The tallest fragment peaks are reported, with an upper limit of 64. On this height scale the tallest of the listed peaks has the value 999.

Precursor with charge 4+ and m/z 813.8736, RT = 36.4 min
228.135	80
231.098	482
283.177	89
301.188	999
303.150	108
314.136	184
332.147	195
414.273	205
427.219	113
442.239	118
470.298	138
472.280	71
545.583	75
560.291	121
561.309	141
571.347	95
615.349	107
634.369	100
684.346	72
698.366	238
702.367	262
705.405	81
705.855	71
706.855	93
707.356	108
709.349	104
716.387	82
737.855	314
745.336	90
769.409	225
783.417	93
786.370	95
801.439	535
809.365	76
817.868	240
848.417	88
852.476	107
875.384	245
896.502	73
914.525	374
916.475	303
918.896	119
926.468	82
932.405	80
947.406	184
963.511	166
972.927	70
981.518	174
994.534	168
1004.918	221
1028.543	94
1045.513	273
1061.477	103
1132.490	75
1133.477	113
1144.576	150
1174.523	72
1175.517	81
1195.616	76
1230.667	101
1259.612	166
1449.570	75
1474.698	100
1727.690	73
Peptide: TETIKEVINSEDGSDC(cam)GGTDVEFAHM(ox)LPGK (confident, 99%)
Modifications: carbamidomethylation on C16 and oxidation on M26; Mass error: +1.7 ppm; Backbone bonds with an ion: 21 of 29; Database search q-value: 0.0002; Stretches of unproven order: T1-E2, I4-E6, N9-E11, G18-T19, P28-K30
Interpreted peaks: 301.188 -> y(3), 414.273 -> y(4), 561.309 -> y(5), 698.366 -> y(6), 769.409 -> y(7), 916.475 -> y(8), 1045.513 -> y(9), 1144.576 -> y(10), 1259.612 -> y(11), 709.349 -> y(13)^2+, 1474.698 -> y(14), 737.855 -> y(14)^2+, 817.868 -> y(15)^2+, 545.583 -> y(15)^3+, 875.384 -> y(16)^2+, 918.896 -> y(17)^2+, 947.406 -> y(18)^2+, 1004.918 -> y(19)^2+, 231.098 -> b(2), 332.147 -> b(3), 702.367 -> b(6), 801.439 -> b(7), 914.525 -> b(8), 283.177 -> y(3)-H2O, 634.369 -> y(6)-CH4SO, 705.405 -> y(7)-CH4SO, 852.476 -> y(8)-CH4SO, 981.518 -> y(9)-CH4SO, 1195.616 -> y(11)-CH4SO, 705.855 -> y(14)-CH4SO^2+, 972.927 -> y(19)-CH4SO^2+, 314.136 -> b(3)-H2O, 427.219 -> b(4)-H2O, 783.417 -> b(7)-H2O, 896.502 -> b(8)-H2O, 809.365 -> precursor-H2O^4+, 228.135 -> int. IN, 470.298 -> int. IKEV, 472.280 -> int. ETIK

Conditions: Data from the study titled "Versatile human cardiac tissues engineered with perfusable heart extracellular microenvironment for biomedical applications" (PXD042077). Origin (species): Sus scrofa domesticus. Conditions of this sample: material: decellularized heart extracellular matrix hydrogel. Cleavage enzyme: trypsin. Fragmentation by HCD; spectra measured on Q Exactive HF.